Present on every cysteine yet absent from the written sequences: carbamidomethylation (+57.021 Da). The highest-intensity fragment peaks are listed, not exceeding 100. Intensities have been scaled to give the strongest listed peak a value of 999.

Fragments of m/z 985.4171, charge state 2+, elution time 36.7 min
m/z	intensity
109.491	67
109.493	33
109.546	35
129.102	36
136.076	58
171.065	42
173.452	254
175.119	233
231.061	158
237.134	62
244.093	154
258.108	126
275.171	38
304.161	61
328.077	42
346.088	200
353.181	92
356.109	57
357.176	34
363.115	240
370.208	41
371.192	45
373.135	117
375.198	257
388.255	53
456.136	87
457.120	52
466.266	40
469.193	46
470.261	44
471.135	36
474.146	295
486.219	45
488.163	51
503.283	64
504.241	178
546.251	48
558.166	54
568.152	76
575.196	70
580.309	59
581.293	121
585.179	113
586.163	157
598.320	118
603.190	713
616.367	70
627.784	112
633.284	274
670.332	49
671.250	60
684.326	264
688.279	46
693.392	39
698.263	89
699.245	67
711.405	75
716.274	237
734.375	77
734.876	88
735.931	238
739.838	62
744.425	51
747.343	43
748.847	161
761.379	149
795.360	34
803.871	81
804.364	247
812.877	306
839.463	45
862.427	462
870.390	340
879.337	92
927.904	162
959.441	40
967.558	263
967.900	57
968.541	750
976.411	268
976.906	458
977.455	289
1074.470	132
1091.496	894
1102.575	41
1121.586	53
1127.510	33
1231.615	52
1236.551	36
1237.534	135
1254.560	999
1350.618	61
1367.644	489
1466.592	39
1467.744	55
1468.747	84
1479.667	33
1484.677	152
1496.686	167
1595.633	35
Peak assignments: [(175.12, "y1"), (304.16, "y2"), (375.20, "y3"), (504.24, "y4"), (633.28, "y5"), (761.38, "y6"), (862.43, "y7"), (977.46, "y8"), (1091.50, "y9"), (546.25, "y9++"), (1254.56, "y10"), (627.78, "y10++"), (1367.64, "y11"), (684.33, "y11++"), (1496.69, "y12"), (748.85, "y12++"), (812.88, "y13++"), (870.39, "y14++"), (927.90, "y15++"), (231.06, "b2"), (346.09, "b3"), (474.15, "b4"), (603.19, "b5"), (716.27, "b6"), (879.34, "b7"), (1466.59, "b12"), (1595.63, "b13"), (959.44, "y8-H2O"), (1074.47, "y9-NH3"), (1236.55, "y10-H2O"), (1237.53, "y10-NH3"), (1350.62, "y11-NH3"), (1479.67, "y12-NH3"), (739.84, "y12-H2O++"), (803.87, "y13-H2O++"), (804.36, "y13-NH3++"), (328.08, "b3-H2O"), (456.14, "b4-H2O"), (457.12, "b4-NH3"), (585.18, "b5-H2O"), (586.16, "b5-NH3"), (698.26, "b6-H2O"), (699.25, "b6-NH3"), (575.20, "a5"), (688.28, "a6"), (976.41, "precursor-H2O++"), (976.91, "precursor-NH3++"), (244.09, "int. DQ"), (258.11, "int. QE"), (353.18, "int. QEL-H2O"), (371.19, "int. QEL"), (373.14, "int. DQE"), (486.22, "int. DQEL"), (488.16, "int. DDQE"), (136.08, "Imm-Y")]
Top hit: DDDQELYNDTKEEAER
Est. probability: 99%
Modified residues: none
Chemical formula: C79H120N22O37
Calculated monoisotopic mass: 1968.8185 Da
Explained intensity: 72%
Bond coverage: 15 of 15
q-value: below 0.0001
From protein: Phospholipase D-like domain-containing protein (SMUL_1163, A0AA86DXT3)
Observed mass: 1968.820 Da

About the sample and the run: Species in the dataset: Sulfurospirillum multivorans and Sulfurospirillum cavolei NBRC 109482. The peptides result from digestion with trypsin. The fragmentation method was HCD, and the measurements were made on Orbitrap Fusion.